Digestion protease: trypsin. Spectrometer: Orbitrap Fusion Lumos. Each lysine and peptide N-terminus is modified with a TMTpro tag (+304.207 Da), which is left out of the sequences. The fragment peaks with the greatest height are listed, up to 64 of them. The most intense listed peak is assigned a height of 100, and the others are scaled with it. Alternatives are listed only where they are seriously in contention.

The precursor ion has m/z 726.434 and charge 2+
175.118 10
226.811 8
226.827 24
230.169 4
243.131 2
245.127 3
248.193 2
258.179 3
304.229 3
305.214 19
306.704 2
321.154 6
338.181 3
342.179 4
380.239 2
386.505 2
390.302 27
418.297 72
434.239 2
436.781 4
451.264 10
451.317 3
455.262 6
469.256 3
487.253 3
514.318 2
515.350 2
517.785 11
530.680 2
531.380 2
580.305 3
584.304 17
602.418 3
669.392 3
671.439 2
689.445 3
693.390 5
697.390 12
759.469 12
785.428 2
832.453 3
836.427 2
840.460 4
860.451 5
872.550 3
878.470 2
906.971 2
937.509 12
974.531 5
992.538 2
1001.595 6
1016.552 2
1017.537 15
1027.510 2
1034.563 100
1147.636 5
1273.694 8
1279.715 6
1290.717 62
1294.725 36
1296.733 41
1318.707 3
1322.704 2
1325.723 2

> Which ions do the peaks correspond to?
y1 175.118 | y2 338.181 | y3 451.264 | y4 580.305 | y5 693.390 | y6 840.460 | y7 937.509 | y7^2 469.256 | y8 1034.563 | y8^2 517.785 | b1 418.297 | b2 515.350 | b4 759.469 | b5 872.550 | b6 1001.595 | y2-NH3 321.154 | y3-NH3 434.239 | y8-H2O 1016.552 | y8-NH3 1017.537 | a1 390.302 | int IE 243.131 | int PF 245.127 | int PPF 342.179 | int PPFI 455.262 | int PFIE 487.253 | int PPFIE 584.304 | int PPFIEI 697.390 | tag ion 305.214

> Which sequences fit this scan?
{"LPPFIEIYR": 0.99}

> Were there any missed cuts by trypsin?
Missed cleavages: none.